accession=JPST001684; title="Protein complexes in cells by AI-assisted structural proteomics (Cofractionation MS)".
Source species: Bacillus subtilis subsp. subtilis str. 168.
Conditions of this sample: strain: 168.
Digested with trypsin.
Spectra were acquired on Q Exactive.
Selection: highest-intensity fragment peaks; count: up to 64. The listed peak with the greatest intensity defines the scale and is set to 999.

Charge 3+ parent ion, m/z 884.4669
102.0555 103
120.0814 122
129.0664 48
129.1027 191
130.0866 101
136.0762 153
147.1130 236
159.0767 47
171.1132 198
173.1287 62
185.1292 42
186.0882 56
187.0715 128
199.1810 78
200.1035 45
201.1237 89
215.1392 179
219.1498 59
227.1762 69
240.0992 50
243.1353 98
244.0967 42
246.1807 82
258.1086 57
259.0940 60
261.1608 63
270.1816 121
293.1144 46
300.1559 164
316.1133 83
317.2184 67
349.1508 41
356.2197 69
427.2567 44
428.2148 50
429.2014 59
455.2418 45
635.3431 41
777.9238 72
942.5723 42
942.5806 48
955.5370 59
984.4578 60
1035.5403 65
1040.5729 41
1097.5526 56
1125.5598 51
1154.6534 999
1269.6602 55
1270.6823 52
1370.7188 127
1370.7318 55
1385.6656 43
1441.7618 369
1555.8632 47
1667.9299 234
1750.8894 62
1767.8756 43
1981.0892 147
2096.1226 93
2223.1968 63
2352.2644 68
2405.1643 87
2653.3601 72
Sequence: not identified